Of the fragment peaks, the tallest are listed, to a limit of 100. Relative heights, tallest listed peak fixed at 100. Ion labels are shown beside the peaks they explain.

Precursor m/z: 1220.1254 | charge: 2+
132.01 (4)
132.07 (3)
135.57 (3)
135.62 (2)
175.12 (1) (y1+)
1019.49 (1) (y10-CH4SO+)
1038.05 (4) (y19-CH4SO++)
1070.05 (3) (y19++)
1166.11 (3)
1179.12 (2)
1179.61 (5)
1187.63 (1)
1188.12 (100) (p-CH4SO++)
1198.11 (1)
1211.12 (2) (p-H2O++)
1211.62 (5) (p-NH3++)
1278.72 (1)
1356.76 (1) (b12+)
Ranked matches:
  KGDVVIVLTGW(+31.99)RPGSGFTNTM(+15.99)R [very weak]
  KGDVVIVLTGW(+31.99)RP(+15.99)GSGFTNTMR [very weak]
The site of the modification is ambiguous.

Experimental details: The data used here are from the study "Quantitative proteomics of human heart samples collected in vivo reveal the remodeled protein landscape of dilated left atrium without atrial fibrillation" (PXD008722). Sample from Homo sapiens. Sample conditions: material: right atrium biopsy; clinical group: mitral valve regurgitation; fraction: 7. Digestion: trypsin. Instrument: Q Exactive, HCD.